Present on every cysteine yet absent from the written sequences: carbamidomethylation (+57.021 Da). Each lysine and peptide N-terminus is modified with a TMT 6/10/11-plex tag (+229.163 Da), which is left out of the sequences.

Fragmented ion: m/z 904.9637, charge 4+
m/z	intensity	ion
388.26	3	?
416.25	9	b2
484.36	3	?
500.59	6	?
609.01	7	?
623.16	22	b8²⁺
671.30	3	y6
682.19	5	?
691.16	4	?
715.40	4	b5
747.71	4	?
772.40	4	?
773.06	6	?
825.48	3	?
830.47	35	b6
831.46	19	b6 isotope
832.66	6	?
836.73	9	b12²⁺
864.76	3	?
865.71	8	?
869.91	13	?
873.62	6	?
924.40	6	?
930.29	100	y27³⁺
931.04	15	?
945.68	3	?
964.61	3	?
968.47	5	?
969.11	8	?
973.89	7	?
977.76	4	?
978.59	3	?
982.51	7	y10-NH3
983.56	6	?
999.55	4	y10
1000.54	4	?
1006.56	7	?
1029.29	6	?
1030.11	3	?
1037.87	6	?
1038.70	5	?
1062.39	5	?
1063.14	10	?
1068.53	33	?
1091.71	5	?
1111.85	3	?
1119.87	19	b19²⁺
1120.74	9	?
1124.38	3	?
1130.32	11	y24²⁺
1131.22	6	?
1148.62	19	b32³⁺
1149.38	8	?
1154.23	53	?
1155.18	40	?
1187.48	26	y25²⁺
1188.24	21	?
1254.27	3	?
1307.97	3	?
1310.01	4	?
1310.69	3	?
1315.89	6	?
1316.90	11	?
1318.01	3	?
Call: GEP(ox)GEDGKP(ox)GEQGPQGLGGPP(ox)GLP(ox)GSAGLP(ox)GRR, 70%
Neutral mass: 3615.826 Da

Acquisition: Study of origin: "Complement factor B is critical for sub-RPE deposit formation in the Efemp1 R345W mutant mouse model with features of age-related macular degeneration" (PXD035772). Sample from Mus musculus. Protein cleavage by trypsin. These are CID spectra acquired on Orbitrap Fusion Lumos. Low-resolution MS/MS; allow 0.5 m/z on fragment masses.